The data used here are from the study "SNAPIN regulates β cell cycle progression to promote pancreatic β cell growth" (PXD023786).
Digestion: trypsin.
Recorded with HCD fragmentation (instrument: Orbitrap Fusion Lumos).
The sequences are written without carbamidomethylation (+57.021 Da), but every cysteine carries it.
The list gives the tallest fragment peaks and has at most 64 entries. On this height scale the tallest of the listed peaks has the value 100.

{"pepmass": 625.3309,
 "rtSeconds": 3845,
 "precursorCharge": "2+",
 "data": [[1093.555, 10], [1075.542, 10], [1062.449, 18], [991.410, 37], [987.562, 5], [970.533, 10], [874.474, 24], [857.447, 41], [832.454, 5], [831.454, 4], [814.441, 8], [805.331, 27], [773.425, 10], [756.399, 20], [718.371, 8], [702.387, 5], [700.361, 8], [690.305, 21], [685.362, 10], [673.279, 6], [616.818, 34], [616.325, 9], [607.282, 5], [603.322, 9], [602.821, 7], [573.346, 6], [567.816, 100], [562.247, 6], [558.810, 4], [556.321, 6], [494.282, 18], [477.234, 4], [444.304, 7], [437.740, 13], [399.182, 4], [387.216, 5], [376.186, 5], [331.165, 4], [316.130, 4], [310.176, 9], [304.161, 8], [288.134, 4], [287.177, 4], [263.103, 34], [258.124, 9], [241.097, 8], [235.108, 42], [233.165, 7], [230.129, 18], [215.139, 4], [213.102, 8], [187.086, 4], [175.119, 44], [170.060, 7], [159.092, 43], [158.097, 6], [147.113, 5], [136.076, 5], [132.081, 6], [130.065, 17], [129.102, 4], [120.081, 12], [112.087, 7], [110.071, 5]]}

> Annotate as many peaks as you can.
112.087 is imm(R-NH3), 120.081 is imm(F), 175.119 is y(1), 215.139 is int. IT, 235.108 is a(2), 263.103 is b(2), 376.186 is b(3), 387.216 is y(6)^2+, 437.740 is y(7)^2+, 444.304 is y(3), 477.234 is b(4), 494.282 is y(8)^2+, 556.321 is y(4)-NH3, 558.810 is y(9)-H2O^2+, 567.816 is y(9)^2+, 573.346 is y(4), 616.325 is parent-H2O^2+, 616.818 is parent-NH3^2+, 685.362 is y(5)-NH3, 702.387 is y(5), 756.399 is y(6)-NH3, 773.425 is y(6), 857.447 is y(7)-NH3, 874.474 is y(7), 970.533 is y(8)-NH3, 987.562 is y(8), 1075.542 is b(9)

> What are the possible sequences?
N[+0.9840]FITAEELRR
Estimated probability: 99%

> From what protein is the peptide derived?
Alpha-actinin-4 (Actn4, P57780), residues 861 to 870.

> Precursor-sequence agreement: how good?
The m/z should be 625.3304 in theory, so the error is +0.8 ppm.

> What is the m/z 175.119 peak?
The ion at m/z 175.119 is y(1), corresponding to the last residue (R), charge 1+.

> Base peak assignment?
Peak at m/z 567.816, assigned y(9)^2+: the last 9 residues (FITAEELRR), charge 2+.